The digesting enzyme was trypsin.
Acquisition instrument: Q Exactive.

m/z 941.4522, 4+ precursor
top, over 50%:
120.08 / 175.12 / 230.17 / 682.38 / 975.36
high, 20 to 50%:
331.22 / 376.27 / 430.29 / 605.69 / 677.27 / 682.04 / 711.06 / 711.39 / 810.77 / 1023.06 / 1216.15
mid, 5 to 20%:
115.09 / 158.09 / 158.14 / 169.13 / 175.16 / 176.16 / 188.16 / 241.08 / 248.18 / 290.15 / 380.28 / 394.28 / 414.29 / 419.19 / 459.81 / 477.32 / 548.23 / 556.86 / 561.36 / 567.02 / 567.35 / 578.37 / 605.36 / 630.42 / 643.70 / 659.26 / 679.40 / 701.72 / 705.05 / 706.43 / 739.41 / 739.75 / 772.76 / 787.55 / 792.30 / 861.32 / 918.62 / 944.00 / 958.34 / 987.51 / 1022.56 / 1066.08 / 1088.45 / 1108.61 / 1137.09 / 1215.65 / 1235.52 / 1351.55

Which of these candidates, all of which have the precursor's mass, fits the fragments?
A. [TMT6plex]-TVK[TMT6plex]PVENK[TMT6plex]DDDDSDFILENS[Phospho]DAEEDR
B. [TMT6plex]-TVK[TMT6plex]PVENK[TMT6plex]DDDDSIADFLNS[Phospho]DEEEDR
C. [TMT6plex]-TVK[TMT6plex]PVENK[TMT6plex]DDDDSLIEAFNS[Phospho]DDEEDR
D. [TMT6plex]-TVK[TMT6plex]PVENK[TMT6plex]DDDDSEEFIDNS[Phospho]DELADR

Answer: B ([TMT6plex]-TVK[TMT6plex]PVENK[TMT6plex]DDDDSIADFLNS[Phospho]DEEEDR). Ion types: b and y; matched: 17 for A, 21 for B, 17 for C and 15 for D.

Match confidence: 99%
Peaks accounted for: 230.17 tag ion, 120.08 immonium F, 682.38 b(12)^3 M+1, 975.36 y(16)^2, 175.12 y(1), 810.77 b(16)^3, 682.04 b(12)^3, 605.69 b(10)^3 M+1, 677.27 y(5), 711.39 b(13)^3 M+1, 1216.15 b(16)^2 M+1, 430.29 b(2), 711.06 b(13)^3, 331.22 b(1), 659.26 y(5)-H2O, 787.55 b(3), 643.70 b(11)^3, 290.15 y(2), 605.36 b(10)^3, 1235.52 y(10)-H3PO4, 548.23 y(4), 1088.45 y(9)-H3PO4, 861.32 y(7)-H3PO4, 567.35 b(9)^3 M+1, 158.09 y(1)-NH3, 567.02 b(9)^3, 394.28 b(3)^2, 1066.08 b(13)^2, 419.19 y(3), 1215.65 b(16)^2, 792.30 y(6), 556.86 b(6)^2, 1022.56 b(12)^2